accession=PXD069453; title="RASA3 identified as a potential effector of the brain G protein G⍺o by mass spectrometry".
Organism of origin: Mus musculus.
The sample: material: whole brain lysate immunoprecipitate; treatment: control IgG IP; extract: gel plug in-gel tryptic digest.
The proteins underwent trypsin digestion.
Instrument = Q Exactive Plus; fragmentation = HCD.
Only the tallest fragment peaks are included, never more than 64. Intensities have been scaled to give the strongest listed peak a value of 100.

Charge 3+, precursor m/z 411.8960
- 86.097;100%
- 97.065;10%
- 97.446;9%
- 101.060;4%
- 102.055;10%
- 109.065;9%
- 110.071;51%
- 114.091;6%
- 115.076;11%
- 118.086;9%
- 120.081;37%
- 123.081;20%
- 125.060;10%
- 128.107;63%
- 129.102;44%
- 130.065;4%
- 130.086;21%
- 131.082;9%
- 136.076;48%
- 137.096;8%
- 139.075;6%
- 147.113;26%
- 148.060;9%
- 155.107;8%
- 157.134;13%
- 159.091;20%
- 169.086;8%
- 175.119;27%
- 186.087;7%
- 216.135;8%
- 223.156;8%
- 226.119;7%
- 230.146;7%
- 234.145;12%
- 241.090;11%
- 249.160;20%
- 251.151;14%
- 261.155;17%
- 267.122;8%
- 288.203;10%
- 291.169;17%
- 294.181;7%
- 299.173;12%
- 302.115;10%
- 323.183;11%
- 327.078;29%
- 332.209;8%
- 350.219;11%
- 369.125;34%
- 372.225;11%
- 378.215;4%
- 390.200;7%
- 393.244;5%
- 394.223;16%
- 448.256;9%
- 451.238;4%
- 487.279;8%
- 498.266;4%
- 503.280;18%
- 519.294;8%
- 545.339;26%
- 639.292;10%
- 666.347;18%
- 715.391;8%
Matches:
#1 HLVHLDWVSK - high, 99%
Error: -0.3 ppm
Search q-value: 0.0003
Observed mass: 1232.666 Da
What each peak is:
- 86.097;100% (immonium L/I)
- 97.065;10% (none)
- 97.446;9% (none)
- 101.060;4% (none)
- 102.055;10% (none)
- 109.065;9% (none)
- 110.071;51% (immonium H)
- 114.091;6% (none)
- 115.076;11% (none)
- 118.086;9% (none)
- 120.081;37% (none)
- 123.081;20% (none)
- 125.060;10% (none)
- 128.107;63% (none)
- 129.102;44% (y1-H2O)
- 130.065;4% (none)
- 130.086;21% (y1-NH3)
- 131.082;9% (none)
- 136.076;48% (none)
- 137.096;8% (none)
- 139.075;6% (none)
- 147.113;26% (y1)
- 148.060;9% (none)
- 155.107;8% (none)
- 157.134;13% (none)
- 159.091;20% (immonium W)
- 169.086;8% (none)
- 175.119;27% (none)
- 186.087;7% (none)
- 216.135;8% (y2-H2O)
- 223.156;8% (a2)
- 226.119;7% (none)
- 230.146;7% (none)
- 234.145;12% (y2)
- 241.090;11% (none)
- 249.160;20% (none)
- 251.151;14% (b2)
- 261.155;17% (none)
- 267.122;8% (none)
- 288.203;10% (none)
- 291.169;17% (none)
- 294.181;7% (none)
- 299.173;12% (none)
- 302.115;10% (none)
- 323.183;11% (none)
- 327.078;29% (none)
- 332.209;8% (b3-H2O)
- 350.219;11% (b3)
- 369.125;34% (none)
- 372.225;11% (none)
- 378.215;4% (none)
- 390.200;7% (none)
- 393.244;5% (none)
- 394.223;16% (none)
- 448.256;9% (none)
- 451.238;4% (b7++)
- 487.279;8% (b4)
- 498.266;4% (none)
- 503.280;18% (none)
- 519.294;8% (y4)
- 545.339;26% (none)
- 639.292;10% (none)
- 666.347;18% (none)
- 715.391;8% (b6)